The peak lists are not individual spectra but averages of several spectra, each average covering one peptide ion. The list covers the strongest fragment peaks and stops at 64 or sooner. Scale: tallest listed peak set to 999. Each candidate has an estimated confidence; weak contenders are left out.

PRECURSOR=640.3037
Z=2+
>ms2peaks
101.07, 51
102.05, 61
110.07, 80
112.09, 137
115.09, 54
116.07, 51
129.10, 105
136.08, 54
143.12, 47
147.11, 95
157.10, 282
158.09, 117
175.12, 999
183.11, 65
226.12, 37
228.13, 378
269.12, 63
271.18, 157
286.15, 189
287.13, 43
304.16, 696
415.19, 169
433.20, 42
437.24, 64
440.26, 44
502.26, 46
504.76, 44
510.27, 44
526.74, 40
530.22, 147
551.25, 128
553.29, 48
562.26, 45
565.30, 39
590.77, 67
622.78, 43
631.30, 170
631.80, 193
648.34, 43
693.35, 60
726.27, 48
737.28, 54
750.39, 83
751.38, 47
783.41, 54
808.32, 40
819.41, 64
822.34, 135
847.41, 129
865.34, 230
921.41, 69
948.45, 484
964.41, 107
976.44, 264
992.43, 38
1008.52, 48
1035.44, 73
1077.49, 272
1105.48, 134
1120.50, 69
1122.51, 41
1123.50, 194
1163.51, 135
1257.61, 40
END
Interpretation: VGAAVGAGAGNEER with a sodium ion in place of a proton (+21.982 Da) (unlocalised)
Reliability: highly likely, 90%
Protein: Inosine-5'-monophosphate dehydrogenase (guaB, P0ADG7)
Location: 220-233
Fragment matches: 175.12 y1 | 304.16 y2 | 948.45 a12 | 228.13 b3 | 157.10 b2 | 1077.49 a13 | 976.44 b12 | 865.34 y9-NH3 | 1123.50 y12 | 631.80 prec-NH3²⁺ | 286.15 y2-H2O | 631.30 prec-H2O²⁺ | 112.09 imm. R-NH3 | 1163.51 y13-NH3 | 1105.48 b13 | 158.09 y1-NH3 | 964.41 y10-NH3 | 129.10 a2 | 1035.44 y11-NH3 | 590.77 y13²⁺ | 102.05 imm. E | 693.35 b10-H2O | 737.28 y7-NH3 | 562.26 y12²⁺ | 287.13 y2-NH3 | 808.32 y8-NH3 | 526.74 y11²⁺ | 565.30 b8-H2O

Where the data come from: Biological source: Escherichia coli. Fragmentation method: HCD.